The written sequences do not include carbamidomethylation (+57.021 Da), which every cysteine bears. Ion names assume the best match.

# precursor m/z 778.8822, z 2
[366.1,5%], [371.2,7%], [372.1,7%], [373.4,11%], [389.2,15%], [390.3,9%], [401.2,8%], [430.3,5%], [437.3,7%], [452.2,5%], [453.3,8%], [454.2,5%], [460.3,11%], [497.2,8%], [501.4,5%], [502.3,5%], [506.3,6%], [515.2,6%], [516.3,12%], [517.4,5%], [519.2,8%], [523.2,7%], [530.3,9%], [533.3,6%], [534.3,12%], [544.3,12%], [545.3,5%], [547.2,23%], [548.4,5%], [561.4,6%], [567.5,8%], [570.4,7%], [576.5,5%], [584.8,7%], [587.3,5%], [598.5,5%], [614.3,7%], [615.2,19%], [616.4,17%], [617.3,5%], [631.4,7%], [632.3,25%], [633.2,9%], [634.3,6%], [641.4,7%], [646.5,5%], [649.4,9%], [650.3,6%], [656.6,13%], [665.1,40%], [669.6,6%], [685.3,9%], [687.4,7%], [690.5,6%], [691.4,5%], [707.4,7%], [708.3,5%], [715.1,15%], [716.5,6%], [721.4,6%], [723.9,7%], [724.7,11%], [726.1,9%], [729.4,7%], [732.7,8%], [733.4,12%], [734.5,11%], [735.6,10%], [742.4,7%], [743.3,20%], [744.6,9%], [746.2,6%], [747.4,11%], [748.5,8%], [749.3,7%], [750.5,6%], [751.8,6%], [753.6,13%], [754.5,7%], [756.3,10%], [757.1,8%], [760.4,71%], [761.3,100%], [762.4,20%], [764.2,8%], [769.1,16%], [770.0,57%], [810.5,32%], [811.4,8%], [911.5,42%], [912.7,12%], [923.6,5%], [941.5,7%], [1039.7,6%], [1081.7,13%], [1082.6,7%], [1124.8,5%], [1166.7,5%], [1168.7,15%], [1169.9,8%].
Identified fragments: 371.2 b3-H2O, 373.4 y3, 389.2 b3, 502.3 y4, 515.2 b5-H2O, 533.3 b5, 598.5 y5-H2O, 616.4 y5, 617.3 y5+i, 646.5 b6, 665.1 y12^2, 729.4 b7-H2O, 747.4 b7, 753.6 y6, 754.5 y6+i, 770.0 parent-H2O^2, 810.5 y7, 811.4 y7+i, 911.5 y8, 912.7 y8+i, 941.5 b9, 1081.7 y10, 1082.6 y10+i, 1168.7 y11, 1169.9 y11+i
Peptide: EVCSGLTGHNEVVR
Conf.: 0.99
Could also be: none close
Modifications: only the fixed ones; Precursor error: +5.5 ppm; Matched intensity: 31%; From protein: Peptide methionine sulfoxide reductase MsrA (msrA, Q1CWQ0); Organism: Myxococcus xanthus; Neutral mass: 1555.750 Da

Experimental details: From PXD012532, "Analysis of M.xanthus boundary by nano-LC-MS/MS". Sampled organism(s): Myxococcus xanthus DK 1622. Sample conditions: strain: DK1622; material: colony cells from interaction zone; medium: CTT agar (1.5%); pairing: wild type with wild type (non-boundary); genotype: wild type. Digestion enzyme: trypsin. Instrument: LTQ Orbitrap Velos (fragmentation by CID). Fragment m/z values are accurate only to about 0.5.